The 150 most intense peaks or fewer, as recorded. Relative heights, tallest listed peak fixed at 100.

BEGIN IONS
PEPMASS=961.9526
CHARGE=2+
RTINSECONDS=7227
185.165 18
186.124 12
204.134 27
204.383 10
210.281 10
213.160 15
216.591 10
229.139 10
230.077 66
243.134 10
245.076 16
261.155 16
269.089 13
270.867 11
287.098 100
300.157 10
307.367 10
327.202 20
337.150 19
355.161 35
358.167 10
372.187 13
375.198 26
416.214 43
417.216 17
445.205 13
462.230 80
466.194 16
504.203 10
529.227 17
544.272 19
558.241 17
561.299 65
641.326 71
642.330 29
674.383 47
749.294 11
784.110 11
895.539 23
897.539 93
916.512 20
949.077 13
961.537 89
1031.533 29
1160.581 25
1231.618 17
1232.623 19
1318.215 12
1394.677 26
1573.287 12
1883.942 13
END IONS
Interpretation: DNGLEYAEDEIIVSNGGK
Confidence: very strong, 99%
PTMs: none
Calculated mass: 1921.8905 Da
Mass error: +0.1 ppm
Bonds covered: 13 of 17
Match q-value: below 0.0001
Stretches of unproven order: D1-N2, L4-E5, E10-I11, G17-K18
Ions assigned: 204.134 is y2, 261.155 is y3, 375.198 is y4, 462.230 is y5, 561.299 is y6, 674.383 is y7, 916.512 is y9, 1031.533 is y10, 1160.581 is y11, 1231.618 is y12, 1394.677 is y13, 230.077 is b2, 287.098 is b3, 529.227 is b5, 186.124 is y2-H2O, 445.205 is y5-NH3, 544.272 is y6-NH3, 269.089 is b3-H2O, 185.165 is IV-CO internal, 213.160 is IV internal, 243.134 is LE internal, 245.076 is ED internal, 300.157 is GLE internal, 1232.623 is y12 M+1

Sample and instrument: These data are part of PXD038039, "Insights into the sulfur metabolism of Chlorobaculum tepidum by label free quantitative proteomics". Derived from Chlorobaculum tepidum TLS. Sample conditions: material: whole cell lysate; time: 40 hours post incubation. Proteins were cut into peptides with trypsin. Precursors were fragmented using HCD.